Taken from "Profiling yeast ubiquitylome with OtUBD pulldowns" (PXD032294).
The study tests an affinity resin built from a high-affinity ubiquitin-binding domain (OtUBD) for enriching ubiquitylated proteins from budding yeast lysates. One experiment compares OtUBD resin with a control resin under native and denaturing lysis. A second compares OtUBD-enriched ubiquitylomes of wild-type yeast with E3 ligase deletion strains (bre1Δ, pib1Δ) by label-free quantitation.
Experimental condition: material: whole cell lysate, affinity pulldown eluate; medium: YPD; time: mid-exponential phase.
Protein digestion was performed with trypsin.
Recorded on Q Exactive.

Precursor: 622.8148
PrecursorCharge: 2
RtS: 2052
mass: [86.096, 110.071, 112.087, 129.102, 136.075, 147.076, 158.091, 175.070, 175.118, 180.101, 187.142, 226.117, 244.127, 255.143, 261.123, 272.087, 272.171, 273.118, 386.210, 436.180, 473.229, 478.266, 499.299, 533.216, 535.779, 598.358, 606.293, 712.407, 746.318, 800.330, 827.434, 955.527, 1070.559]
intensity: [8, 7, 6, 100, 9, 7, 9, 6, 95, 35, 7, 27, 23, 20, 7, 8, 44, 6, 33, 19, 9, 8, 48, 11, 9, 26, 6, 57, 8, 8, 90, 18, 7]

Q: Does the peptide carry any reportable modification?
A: No, none.

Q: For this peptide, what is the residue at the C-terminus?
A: R = arginine.

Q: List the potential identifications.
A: SSDKDNVINPR
Reliability: high, 99%
Also possible: none

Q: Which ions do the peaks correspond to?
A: 175.118 [y1] | 272.171 [y2] | 386.210 [y3] | 499.299 [y4] | 598.358 [y5] | 712.407 [y6] | 827.434 [y7] | 955.527 [y8] | 478.266 [y8^2+] | 1070.559 [y9] | 535.779 [y9^2+] | 175.070 [b2] | 533.216 [b5] | 746.318 [b7] | 158.091 [y1-NH3] | 255.143 [y2-NH3] | 272.087 [b3-H2O] | 147.076 [a2] | 244.127 [internal DK] | 86.096 [L/I immonium] | 112.087 [R-NH3 immonium]

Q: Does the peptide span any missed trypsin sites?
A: 1 skipped, after K4.

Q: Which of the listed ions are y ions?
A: y1, y2, y3, y4, y5, y6, y7, y8 and y9.